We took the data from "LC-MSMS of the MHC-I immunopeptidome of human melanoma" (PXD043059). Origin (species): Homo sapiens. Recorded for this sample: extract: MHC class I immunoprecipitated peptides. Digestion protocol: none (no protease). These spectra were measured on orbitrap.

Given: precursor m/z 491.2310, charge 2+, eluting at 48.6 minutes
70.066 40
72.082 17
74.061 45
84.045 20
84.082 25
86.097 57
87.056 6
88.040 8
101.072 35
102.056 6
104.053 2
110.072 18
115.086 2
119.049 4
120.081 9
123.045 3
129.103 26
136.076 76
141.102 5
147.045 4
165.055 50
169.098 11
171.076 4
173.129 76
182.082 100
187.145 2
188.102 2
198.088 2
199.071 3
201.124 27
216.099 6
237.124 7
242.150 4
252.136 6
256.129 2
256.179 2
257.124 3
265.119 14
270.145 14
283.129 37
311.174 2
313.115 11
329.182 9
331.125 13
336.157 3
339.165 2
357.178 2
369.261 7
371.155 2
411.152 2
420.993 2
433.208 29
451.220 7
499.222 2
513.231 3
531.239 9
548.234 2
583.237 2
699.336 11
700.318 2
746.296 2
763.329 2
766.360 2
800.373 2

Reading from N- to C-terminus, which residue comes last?
Y, that is, tyrosine.

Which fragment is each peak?
- y1 +Y, 182.08
- y2 +T, 283.13
- y4 +PA, 451.22
- b2 +SL, 201.12
- b3 +Q, 329.18
- b5 +SD, 531.24
- b7 +PA, 699.34
- b8 +T, 800.37
- y2-H2O, 265.12
- y3-H2O, 336.16
- y4-H2O, 433.21
- y5-H2O, 548.23
- y7-H2O, 763.33
- b3-H2O, 311.17
- b5-H2O, 513.23
- a2, 173.13
- int(PA-CO), 141.10
- int(PA), 169.10
- int(QS-CO), 188.10
- int(QS-H2O), 198.09
- int(QS), 216.10
- int(LQ), 242.15
- int(PAT-H2O), 252.14
- int(PAT), 270.15
- int(QSD-H2O), 313.12
- int(QSD), 331.13
- int(SDPA), 371.16
- imm. P, 70.07
- imm. T, 74.06
- imm. Q-NH3, 84.05
- imm. L/I, 86.10
- imm. D, 88.04
- imm. Q, 101.07
- imm. Y, 136.08

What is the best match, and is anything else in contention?
1. SLQSDPATY, probability 99%